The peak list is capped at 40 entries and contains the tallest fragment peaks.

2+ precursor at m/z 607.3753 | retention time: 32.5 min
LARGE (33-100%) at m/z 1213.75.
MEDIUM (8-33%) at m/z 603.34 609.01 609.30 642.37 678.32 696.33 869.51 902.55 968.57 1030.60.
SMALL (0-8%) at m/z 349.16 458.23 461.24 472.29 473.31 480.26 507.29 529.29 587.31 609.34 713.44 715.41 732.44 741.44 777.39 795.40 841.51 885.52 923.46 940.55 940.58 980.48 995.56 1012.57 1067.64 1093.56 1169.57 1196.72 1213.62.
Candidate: RQIMLVQVVK (90%)
Theoretical neutral mass: 1212.7376 Da
Precursor error: -1.3 ppm
Explained intensity: 47%
Bonds covered: 6 of 9
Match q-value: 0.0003
Protein match: Ribonuclease E (rne, A0A0H3CAR6)
Measured neutral mass: 1212.736 Da
Fragment ions: 473.31 is y4, 529.29 is b4, 642.37 is b5, 741.44 is b6, 841.51 is a7, 869.51 is b7, 940.58 is a8, 968.57 is b8, 1067.64 is b9, 1213.75 is precursor

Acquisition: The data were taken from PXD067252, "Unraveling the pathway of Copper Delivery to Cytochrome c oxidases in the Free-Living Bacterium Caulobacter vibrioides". The sample was obtained from Caulobacter vibrioides NA1000. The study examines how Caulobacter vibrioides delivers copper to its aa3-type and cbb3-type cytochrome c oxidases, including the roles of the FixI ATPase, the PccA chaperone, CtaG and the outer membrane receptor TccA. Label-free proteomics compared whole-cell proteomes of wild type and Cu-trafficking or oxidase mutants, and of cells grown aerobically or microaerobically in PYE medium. Sample details: strain: NA1000; material: whole cells. The protease here was trypsin. The mass spectrometer used for acquisition was timsTOF Pro.